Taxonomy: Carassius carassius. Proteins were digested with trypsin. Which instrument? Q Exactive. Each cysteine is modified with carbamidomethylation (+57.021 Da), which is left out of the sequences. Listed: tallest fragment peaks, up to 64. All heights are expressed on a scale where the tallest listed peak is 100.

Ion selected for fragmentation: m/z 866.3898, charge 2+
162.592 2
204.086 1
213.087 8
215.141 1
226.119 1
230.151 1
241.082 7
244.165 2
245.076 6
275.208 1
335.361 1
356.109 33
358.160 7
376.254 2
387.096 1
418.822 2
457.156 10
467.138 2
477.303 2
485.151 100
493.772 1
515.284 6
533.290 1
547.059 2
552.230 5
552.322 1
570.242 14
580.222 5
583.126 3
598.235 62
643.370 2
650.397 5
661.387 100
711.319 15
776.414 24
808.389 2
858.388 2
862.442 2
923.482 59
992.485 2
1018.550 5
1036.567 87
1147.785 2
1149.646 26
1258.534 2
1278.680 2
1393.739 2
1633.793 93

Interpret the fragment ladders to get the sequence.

The 2+ precursor ion, m/z 866.3898, has neutral mass 1730.765 Da.

y ladder (C-terminus first), start = water + proton (19.018):
y2 275.208: +256.190 = maybe K + K
y3 376.254: +101.046 = T
y4 477.303: +101.049 = T
y6 661.387: +184.084 = a gap (could be P + S, in either order)
y7 776.414: +115.027 = D
y8 923.482: +147.068 = F
y9 1036.567: +113.085 = L/I
y10 1149.646: +113.079 = L/I
y11 1278.680: +129.034 = E
How far from the last y ion to MH+? 453.09 = a gap, left open

The steps fix <gap 453.09>ELLFD<gap 184.084>TT<gap 256.190>, where a mass stands for residues that they leave open. Read L as L or I.

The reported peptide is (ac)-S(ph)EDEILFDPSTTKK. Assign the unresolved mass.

- (ac)-S(ph)ED: calculated 453.078, observed 453.09
- PS: calculated 184.085, observed 184.084
- KK: calculated 256.190, observed 256.190
Whole peptide: calculated 1730.765 Da, measured 1730.765.

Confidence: 0.99
Peak assignments:
| m/z | ion |
|---|---|
| 213.087 | int(DP) |
| 230.151 | int(TK) |
| 241.082 | b2-H3PO4 |
| 245.076 | int(ED) |
| 275.208 | y2 |
| 356.109 | b3-H3PO4 |
| 358.160 | int(DEI) |
| 376.254 | y3 |
| 477.303 | y4 |
| 485.151 | b4-H3PO4 |
| 515.284 | int(PSTTK) |
| 583.126 | b4 |
| 598.235 | b5-H3PO4 |
| 643.370 | y6-H2O |
| 661.387 | y6 |
| 711.319 | b6-H3PO4 |
| 776.414 | y7 |
| 858.388 | b7-H3PO4 |
| 923.482 | y8 |
| 1018.550 | y9-H2O |
| 1036.567 | y9 |
| 1149.646 | y10 |
| 1258.534 | b11-H3PO4 |
| 1278.680 | y11 |
| 1393.739 | y12 |